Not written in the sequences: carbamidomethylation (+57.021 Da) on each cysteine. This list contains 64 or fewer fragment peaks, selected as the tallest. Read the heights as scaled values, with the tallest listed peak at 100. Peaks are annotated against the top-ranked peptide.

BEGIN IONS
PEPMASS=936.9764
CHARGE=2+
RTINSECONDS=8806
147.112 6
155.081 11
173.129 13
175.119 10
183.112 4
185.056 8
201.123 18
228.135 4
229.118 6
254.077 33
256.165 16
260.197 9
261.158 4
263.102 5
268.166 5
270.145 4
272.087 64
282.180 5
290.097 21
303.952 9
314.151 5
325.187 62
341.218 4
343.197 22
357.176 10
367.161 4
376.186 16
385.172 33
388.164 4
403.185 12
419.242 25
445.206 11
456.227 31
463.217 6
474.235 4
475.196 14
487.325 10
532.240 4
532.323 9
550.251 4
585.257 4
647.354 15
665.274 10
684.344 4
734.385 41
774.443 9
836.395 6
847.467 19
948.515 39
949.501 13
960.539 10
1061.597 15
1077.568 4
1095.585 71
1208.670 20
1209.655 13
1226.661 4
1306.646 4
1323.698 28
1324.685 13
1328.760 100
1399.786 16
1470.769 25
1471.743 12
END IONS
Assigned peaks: y1 at 147.112; int SL-CO at 173.129; int SL-H2O at 183.112; b2-H2O at 185.056; int SL at 201.123; int NL at 228.135; int DI at 229.118; y2 at 260.197; int LF at 261.158; int FD at 263.102; b3-H2O at 272.087; b3 at 290.097; int NLL at 341.218; int LFD at 376.186; b4-H2O at 385.172; int CNL at 388.164; b4 at 403.185; int SLFD at 463.217; int LSCN at 475.196; y4 at 487.325; b5-H2O at 532.240; b5 at 550.251; y5 at 647.354; b6 at 665.274; y6 at 734.385; y7 at 847.467; y8 at 948.515; y9-H2O at 1077.568; y9 at 1095.585; y10 at 1208.670; y11 at 1323.698; y12 at 1470.769
Likeliest peptide: DSSLFDIFTLSCNLLK (very strong, 99%)
Elemental formula: C84H133N19O27S
Calculated mass: 1871.9339 Da
Cleavages seen: 12 of 15
Neutral mass: 1871.938 Da

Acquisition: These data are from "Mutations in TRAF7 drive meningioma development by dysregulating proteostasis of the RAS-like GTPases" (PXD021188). Organism: Homo sapiens. Tryptic digests of meningeal cells; about 3 µg peptides on an Ultimate 3000 RSLCnano with in-house C18 column and 140 min gradient, coupled to a Q Exactive HF; data-dependent top-16 acquisition, positive mode, HCD. Sample details: material: primary meningeal cells; extract: tryptic digest, total proteome. The sample was digested using trypsin. The instrument used was Q Exactive HF.